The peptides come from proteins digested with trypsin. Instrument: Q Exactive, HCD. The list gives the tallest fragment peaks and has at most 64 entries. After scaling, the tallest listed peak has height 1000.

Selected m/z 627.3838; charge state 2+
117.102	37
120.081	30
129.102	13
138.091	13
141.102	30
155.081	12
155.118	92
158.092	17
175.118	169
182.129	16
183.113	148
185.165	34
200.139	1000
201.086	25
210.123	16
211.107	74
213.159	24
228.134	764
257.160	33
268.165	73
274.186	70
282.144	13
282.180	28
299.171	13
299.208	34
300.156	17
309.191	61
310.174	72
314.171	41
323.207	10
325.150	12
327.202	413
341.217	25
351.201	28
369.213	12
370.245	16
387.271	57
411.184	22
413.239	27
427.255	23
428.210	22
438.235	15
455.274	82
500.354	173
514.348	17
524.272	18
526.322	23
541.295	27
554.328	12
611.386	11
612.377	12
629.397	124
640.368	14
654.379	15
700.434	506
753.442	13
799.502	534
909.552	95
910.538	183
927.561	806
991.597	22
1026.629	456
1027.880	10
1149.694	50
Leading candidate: NLVQVAELIVR (near certain, 99%)
Modified residues: none; Monoisotopic mass: 1252.7503 Da; Precursor error: +2.2 ppm; Explained intensity: 88%; Precursor neutral mass: 1252.753 Da; Order not fixed by the main ion series: N1-L2
Marked peaks: y1-NH3 158.092, y1 175.118, int(LV-CO) 185.165, a2 200.139, int(AE) 201.086, b2-H2O 210.123, b2-NH3 211.107, int(LV) 213.159, b2 228.134, y2-NH3 257.160, y2 274.186, int(VAE-H2O) 282.144, int(QVA) 299.171, a3 299.208, int(VAE) 300.156, b3-H2O 309.191, b3-NH3 310.174, int(AEL) 314.171, b3 327.202, int(LVQ) 341.217, y3-NH3 370.245, y3 387.271, int(VAEL) 413.239, int(AELI) 427.255, int(QVAE) 428.210, b4-NH3 438.235, y8-H2O++ 455.274, y4 500.354, b5 554.328, y5-H2O 611.386, y5 629.397, y6 700.434, y7 799.502, y8-H2O 909.552, y8-NH3 910.538, y8 927.561, y9 1026.629